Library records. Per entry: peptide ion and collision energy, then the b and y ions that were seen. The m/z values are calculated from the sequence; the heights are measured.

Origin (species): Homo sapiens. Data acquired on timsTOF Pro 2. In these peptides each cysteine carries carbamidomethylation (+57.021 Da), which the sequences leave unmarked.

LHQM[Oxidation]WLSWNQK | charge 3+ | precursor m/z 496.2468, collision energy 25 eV
356.665 721 b5 2+
379.209 888 b3
389.214 736 y3
526.244 666 b4
575.294 791 y4
662.326 999 y5
712.324 278 b5
775.410 555 y6
825.408 333 b6

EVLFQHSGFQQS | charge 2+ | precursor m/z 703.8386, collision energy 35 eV
229.118 671 b2
342.202 984 b3
362.167 597 y3
489.271 373 b4
509.235 149 y4
617.329 164 b5
653.289 745 y6
754.388 149 b6
790.348 611 y7
841.420 686 b7
898.442 179 b8
918.406 820 y8
1045.510 999 b9
1065.475 969 y9
1173.569 149 b10
1178.559 820 y10

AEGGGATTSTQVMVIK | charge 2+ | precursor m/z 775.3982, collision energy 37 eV
260.197 295 y2
315.130 238 b4
359.265 136 y3
372.151 681 b5
443.188 295 b6
490.306 999 y4
544.236 284 b7
589.374 363 y5
645.284 397 b8
717.433 136 y6
818.480 284 y7
905.512 125 y8
1006.560 363 y9
1107.608 114 y10
1178.645 272 y11
1191.531 250 b13
1235.666 454 y12

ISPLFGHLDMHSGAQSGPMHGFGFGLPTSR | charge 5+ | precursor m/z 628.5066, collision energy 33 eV
298.176 594 b3
363.199 218 y3
460.251 999 y4
573.336 445 y5
588.301 633 y11 2+
630.357 435 y6
653.822 257 y12 2+
730.859 218 y14 2+
752.409 99 b7
777.425 109 y7
834.447 307 y8
865.493 119 b8
868.415 415 b17 2+
980.520 326 b9
1038.537 396 y10
1403.689 109 y13

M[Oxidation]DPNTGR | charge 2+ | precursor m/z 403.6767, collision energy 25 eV
232.140 218 y2
263.070 193 b2
333.188 165 y3
447.231 516 y4
474.165 250 b4
544.284 999 y5
659.311 48 y6

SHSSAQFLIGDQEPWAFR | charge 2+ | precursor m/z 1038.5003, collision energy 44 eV
225.098 578 b2
312.130 325 b3
322.187 132 y2
393.224 337 y3
399.162 518 b4
470.199 999 b5
598.258 891 b6
676.357 686 y5
745.326 722 b7
858.410 614 b8
933.458 337 y7
971.495 650 b9
1105.506 289 y9
1143.543 301 b11
1218.590 156 y10
1271.601 493 b12

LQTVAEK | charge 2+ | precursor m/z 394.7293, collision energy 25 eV
242.150 208 b2
276.155 448 y2
343.198 335 b3
347.193 457 y3
442.266 185 b4
446.261 475 y4
547.309 999 y5
675.367 778 y6

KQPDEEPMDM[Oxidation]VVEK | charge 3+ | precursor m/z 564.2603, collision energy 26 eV
276.155 275 y2
375.224 59 y3
469.241 200 b4
474.292 70 y4
482.728 346 y8 2+
598.283 999 b5
621.328 54 y5
717.810 383 y12 2+
727.326 167 b6
736.355 59 y6
867.395 130 y7
964.448 119 y8

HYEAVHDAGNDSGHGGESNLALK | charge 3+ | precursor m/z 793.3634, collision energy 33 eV
260.197 440 y2
301.130 230 b2
369.172 420 b6 2+
444.318 330 y4
501.209 999 b4
513.272 639 y10 2+
541.783 769 y11 2+
547.736 699 b10 2+
585.299 360 y12 2+
600.278 410 b5
645.393 280 y6
737.337 370 b6
745.806 559 b14 2+
763.863 100 y16 2+
821.377 440 y17 2+
852.363 250 b7
888.479 240 y9
889.906 260 y18 2+
980.422 110 b9
1024.428 470 b20 2+
1025.537 280 y10
1039.480 230 y21 2+
1082.559 120 y11
1121.012 100 y22 2+
1209.492 280 b11